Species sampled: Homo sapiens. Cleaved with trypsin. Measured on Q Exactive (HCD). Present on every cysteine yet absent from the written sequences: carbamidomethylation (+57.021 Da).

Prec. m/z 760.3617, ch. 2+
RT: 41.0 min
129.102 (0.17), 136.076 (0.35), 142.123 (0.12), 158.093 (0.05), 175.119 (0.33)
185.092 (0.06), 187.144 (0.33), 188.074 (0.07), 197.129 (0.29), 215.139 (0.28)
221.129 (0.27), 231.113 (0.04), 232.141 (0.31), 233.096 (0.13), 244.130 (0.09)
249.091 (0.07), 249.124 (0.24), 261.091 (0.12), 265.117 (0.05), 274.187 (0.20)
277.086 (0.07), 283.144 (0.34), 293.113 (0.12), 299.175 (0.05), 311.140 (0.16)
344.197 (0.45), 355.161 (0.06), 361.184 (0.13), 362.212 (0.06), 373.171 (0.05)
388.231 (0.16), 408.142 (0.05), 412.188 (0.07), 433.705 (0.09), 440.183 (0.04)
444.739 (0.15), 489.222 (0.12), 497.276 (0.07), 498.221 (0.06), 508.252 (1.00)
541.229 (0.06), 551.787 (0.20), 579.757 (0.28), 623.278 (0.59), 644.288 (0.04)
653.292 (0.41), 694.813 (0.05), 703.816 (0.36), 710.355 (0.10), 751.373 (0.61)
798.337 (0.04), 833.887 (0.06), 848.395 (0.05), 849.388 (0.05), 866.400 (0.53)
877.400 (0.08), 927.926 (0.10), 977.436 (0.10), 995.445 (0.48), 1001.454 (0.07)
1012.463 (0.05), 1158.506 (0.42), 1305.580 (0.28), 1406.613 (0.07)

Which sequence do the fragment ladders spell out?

For precursor m/z 760.3617 and charge 2+: neutral mass 1518.709 Da.

y series read C-terminus first; origin at water plus a proton (19.018):
y1 175.119: +156.101 = R
y2 232.141: +57.022 = G
y3 361.184: +129.043 = tentatively E
y4 508.252: +147.068 = F
y5 623.278: +115.026 = tentatively D
y6 751.373: +128.095 = K
y7 866.400: +115.027 = D
y8 995.445: +129.045 = E
y9 1158.506: +163.061 = Y
y10 1305.580: +147.074 = F
y11 1406.613: +101.033 = T
Gap from the last y ion to MH+: 113.10 = L/I

b ions read from the N-terminal end; the starting point is a proton (1.007):
b2 215.139: +214.132 = tentatively L/I + T, order unknown
b3 362.212: +147.073 = F
b? 1012.463: +650.251 = a gap, left open

Result: LTFYEDK[115.026]F[129.043]GR, incomplete where a mass is shown. L = Leu or Ile.

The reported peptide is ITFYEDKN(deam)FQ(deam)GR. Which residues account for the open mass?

115.026 Da is N(deam), whose residues add up to 115.027.
129.043 Da is Q(deam), whose residues add up to 129.043.
Whole peptide: calculated 1518.699 Da, measured 1518.709.

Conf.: very high, 99%
Peak labels:
imm Y: 136.08
y1-NH3: 158.09
y1: 175.12
a2: 187.14
b2-H2O: 197.13
b2: 215.14
internal TF-CO: 221.13
internal TF-H2O: 231.11
y2: 232.14
internal DK: 244.13
internal TF: 249.12
internal YE-CO: 265.12
internal FY-CO: 283.14
internal YE: 293.11
internal FY: 311.14
b3-H2O: 344.20
internal EDK-H2O: 355.16
y3: 361.18
b3: 362.21
internal EDK: 373.17
internal YED: 408.14
internal TFY: 412.19
y7++: 433.71
internal FYE: 440.18
y8-H2O++: 489.22
y8++: 498.22
y4: 508.25
internal TFYE: 541.23
y9++: 579.76
y5: 623.28
y10-H2O++: 644.29
y10++: 653.29
y11-H2O++: 694.81
y11++: 703.82
y6: 751.37
y7-H2O: 848.40
y7: 866.40
y8-H2O: 977.44
y8: 995.45
b8: 1012.46
y9: 1158.51
y10: 1305.58
y11: 1406.61